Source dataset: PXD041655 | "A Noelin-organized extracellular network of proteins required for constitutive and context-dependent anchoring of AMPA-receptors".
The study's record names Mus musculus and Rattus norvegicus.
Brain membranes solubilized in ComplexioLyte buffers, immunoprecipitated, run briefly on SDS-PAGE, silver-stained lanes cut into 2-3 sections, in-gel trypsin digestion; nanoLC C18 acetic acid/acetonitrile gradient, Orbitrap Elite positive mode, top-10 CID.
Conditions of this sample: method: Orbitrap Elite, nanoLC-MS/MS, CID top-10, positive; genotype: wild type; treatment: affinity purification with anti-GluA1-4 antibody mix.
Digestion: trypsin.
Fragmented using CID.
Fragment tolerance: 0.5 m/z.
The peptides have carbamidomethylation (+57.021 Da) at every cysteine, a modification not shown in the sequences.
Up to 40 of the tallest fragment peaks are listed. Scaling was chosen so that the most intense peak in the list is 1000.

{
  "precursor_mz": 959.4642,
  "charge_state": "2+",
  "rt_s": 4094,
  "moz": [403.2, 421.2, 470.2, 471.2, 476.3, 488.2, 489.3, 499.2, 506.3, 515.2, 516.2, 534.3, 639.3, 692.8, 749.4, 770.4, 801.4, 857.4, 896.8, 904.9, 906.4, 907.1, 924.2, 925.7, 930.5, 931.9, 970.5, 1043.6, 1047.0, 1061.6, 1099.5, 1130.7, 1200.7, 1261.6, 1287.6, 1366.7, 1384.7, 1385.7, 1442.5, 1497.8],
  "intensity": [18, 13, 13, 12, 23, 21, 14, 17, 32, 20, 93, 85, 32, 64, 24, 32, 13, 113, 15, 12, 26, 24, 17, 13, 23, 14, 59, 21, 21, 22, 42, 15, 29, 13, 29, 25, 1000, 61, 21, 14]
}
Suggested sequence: GFN[+0.9840]TLPSTEISMYTLSR (probable)
PTMs: deamidation on N3
Molecular formula: C84H132N20O29S
Calculated mass: 1916.9190 Da
Matched intensity: 87%
Bond coverage: 10 of 16
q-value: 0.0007
Observed mass: 1916.914 Da
Peak identities: 476.3 y4+, 639.3 y5+ +Y, 770.4 y6+ +M, 857.4 y7+ +S, 970.5 y8+ +I, 1099.5 y9+ +E, 1200.7 y10+ +T, 1287.6 y11+ +S, 1384.7 y12+ +P, 692.8 y12++, 749.4 y13++ +L, 421.2 b4+, 534.3 b5+ +L, 1061.6 b10+, 1442.5 b13+ +SMY, 1366.7 y12-H2O+, 403.2 b4-H2O+, 516.2 b5-H2O+, 801.4 b8-H2O+, 930.5 b9-H2O+, 1043.6 b10-H2O+, 506.3 a5+, 1385.7 y12+ M+1